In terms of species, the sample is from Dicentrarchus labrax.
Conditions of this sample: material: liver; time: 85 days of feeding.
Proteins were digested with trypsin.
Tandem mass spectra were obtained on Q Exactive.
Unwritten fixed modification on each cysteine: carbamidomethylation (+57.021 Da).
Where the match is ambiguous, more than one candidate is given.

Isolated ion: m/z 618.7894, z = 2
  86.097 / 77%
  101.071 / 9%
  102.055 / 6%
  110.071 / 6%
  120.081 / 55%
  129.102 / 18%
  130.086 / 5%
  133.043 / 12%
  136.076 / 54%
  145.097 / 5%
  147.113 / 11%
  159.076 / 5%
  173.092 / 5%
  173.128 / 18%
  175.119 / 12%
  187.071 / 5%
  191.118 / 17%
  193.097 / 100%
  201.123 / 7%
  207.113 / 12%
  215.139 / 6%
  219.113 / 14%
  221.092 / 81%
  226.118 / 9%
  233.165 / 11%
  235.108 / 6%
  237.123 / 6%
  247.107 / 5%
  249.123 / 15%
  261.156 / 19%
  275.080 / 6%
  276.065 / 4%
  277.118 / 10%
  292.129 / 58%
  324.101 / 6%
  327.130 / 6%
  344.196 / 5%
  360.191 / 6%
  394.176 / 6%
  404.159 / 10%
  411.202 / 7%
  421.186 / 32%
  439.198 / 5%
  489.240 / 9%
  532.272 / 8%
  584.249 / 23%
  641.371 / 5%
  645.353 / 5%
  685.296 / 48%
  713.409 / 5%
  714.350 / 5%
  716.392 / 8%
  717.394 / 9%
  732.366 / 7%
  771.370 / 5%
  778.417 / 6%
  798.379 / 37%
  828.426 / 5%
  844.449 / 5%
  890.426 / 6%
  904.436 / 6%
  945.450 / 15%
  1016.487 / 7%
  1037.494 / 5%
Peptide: GYAFITYCNK (0.99)
Molecular formula: C57H81N13O16S
Error: -0.2 ppm
Intensity explained: 74%
Bond coverage: 8 of 9
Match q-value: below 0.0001
From protein: RRM domain-containing protein (LOC127357946, A0A8C4DVD7)
Position in protein: 233-242
Order not fixed by the main ion series: G1-Y2
Fragment annotation: 86.10 = Imm-L/I, 120.08 = Imm-F, 129.10 = y1-H2O, 130.09 = y1-NH3, 133.04 = Imm-C(cam), 136.08 = Imm-Y, 147.11 = y1, 191.12 = internal AF-CO, 193.10 = a2, 207.11 = internal YA-CO, 215.14 = internal IT, 219.11 = internal AF, 221.09 = b2, 235.11 = internal YA, 261.16 = y2, 275.08 = internal CN, 292.13 = b3, 324.10 = internal YC, 404.16 = y3-NH3, 411.20 = a4, 421.19 = y3, 439.20 = b4, 584.25 = y4, 685.30 = y5, 798.38 = y6, 945.45 = y7, 1016.49 = y8